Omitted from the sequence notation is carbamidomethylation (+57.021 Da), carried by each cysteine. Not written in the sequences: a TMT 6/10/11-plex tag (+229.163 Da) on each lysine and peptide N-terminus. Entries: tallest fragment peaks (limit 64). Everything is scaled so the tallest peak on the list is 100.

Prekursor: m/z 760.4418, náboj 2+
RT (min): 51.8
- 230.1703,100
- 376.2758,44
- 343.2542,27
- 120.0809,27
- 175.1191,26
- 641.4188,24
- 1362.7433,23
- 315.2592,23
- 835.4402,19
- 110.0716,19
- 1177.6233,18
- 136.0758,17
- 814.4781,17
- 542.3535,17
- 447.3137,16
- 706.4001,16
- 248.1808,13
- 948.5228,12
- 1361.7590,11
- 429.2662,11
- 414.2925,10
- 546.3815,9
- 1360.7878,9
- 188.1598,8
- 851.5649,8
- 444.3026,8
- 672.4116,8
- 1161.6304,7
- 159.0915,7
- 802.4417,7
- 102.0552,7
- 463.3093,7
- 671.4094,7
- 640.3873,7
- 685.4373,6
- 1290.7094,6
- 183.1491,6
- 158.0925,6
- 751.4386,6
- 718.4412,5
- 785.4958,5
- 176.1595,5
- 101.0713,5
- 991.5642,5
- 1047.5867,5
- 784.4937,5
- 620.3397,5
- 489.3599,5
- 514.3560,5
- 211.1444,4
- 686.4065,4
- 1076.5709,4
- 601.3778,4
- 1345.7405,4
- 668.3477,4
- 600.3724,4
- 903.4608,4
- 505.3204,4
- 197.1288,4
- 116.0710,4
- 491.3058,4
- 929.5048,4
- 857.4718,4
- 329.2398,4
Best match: ITFDEIVNIAR
Confidence in the match: secure, 99%
Monoisotopic mass: 1518.8609 Da
Share of listed intensity explained: 46%
Taxon: Homo sapiens
Observed mass: 1518.869 Da
Peptide ends: one end was not made by the enzyme
Ions assigned: Imm-E = 102.06, Imm-F = 120.08, y1-17 = 158.09, y1 = 175.12, intact tag = 230.17, a1 = 315.26, b1 = 343.25, b2 = 444.30, y6 = 685.44, b4 = 706.40, parent-18^2+ = 751.44, y7 = 814.48, b5 = 835.44, y8 = 929.50, b6 = 948.52, b7 = 1047.59, y9 = 1076.57, b8 = 1161.63, y10 = 1177.62

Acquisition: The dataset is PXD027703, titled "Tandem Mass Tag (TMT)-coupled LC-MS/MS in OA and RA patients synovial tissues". The sample originates from Homo sapiens. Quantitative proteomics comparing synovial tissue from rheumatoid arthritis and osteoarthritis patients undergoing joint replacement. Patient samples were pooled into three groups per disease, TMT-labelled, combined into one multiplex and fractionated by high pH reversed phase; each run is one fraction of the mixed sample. The sample: run type: fraction series; material: synovial tissue; mixed groups: rheumatoid arthritis pools and osteoarthritis pools; extract: high pH reversed-phase peptide fraction. Enzyme: trypsin. Mass spectrometer Q Exactive, fragmentation HCD.